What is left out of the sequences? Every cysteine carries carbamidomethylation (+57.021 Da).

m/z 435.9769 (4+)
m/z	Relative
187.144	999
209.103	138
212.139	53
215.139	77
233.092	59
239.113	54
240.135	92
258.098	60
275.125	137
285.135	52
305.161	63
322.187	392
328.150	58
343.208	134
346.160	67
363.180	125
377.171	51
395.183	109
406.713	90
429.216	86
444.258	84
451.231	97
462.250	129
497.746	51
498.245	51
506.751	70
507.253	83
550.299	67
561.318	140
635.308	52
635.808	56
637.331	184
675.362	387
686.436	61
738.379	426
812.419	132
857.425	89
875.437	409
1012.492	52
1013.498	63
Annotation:
mz,ion
322.187,y2
451.231,y3
550.299,y4
637.331,y5
738.379,y6
875.437,y7
1012.492,y8
506.751,y8++
635.308,y10++
215.139,b2
305.161,y2-NH3
857.425,y7-H2O
429.216,y7-H2O++
497.746,y8-H2O++
187.144,a2
209.103,int. AH
239.113,int. HT
275.125,int. HH
346.160,int. AHH
395.183,int. WAH
498.245,y8-H2O++ isotope
507.253,y8++ isotope
635.808,y10++ isotope
1013.498,y8 isotope
Proposed peptides: {"TIGTVWAHHTSVEFR": 0.99}
Mass error: +2.4 ppm; Cleavages seen: 9 of 14; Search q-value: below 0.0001; Neutral mass: 1739.878 Da
Apparently also in the isolation window: YDAFHNVVMGR (3+), giving y3 363.180, y4 462.250, y5 561.318, y6 675.362, y7 812.419

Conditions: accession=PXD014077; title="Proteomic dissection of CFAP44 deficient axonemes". Species: Leishmania mexicana MHOM/GT/2001/U1103. Proteolysis was carried out with trypsin. Acquisition details: instrument Q Exactive, fragmentation HCD.